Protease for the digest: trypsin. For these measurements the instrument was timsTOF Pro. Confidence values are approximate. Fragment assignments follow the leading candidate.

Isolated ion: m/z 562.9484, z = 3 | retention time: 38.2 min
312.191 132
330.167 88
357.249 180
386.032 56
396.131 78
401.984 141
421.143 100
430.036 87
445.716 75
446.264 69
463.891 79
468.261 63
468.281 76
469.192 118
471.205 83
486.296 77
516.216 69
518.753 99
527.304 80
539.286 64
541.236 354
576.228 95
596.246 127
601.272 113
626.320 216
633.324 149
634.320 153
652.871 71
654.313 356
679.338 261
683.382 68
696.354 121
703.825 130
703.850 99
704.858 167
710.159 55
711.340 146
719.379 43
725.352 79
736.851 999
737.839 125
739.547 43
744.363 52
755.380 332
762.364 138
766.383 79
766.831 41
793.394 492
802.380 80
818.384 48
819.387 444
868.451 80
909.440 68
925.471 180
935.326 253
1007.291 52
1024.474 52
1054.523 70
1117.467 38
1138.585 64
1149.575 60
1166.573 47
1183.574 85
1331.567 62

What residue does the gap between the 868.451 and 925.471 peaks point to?
The residue matching the gap of 57.020 is glycine (G), residue mass 57.021.

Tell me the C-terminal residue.
Lysine [K].

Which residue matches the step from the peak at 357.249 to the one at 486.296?
The residue mass of glutamate (E) is 129.043, which matches the gap of 129.047.

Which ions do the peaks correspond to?
736.851 (y13 2+), 793.394 (y14 2+), 819.387 (y7), 679.338 (y12 2+), 357.249 (y3), 925.471 (b9), 704.858 (y13-CH4SO 2+), 633.324 (y5), 762.364 (y6), 601.272 (b11 2+), 518.753 (b10-H2O 2+), 330.167 (b3), 1183.574 (y11-H2O), 868.451 (b8), 486.296 (y4), 468.281 (y4-H2O), 1054.523 (b10), 468.261 (b4-H2O), 744.363 (y6-H2O)

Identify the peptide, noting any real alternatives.
TLDRPGDLGEM[Oxidation]EPLK [very high]

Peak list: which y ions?
y3, y4, y5, y6, y7, y12, y13 and y14.

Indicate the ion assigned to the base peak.
m/z 736.851: y13 2+, the last 13 residues (DRPGDLGEMEPLK), charge 2+.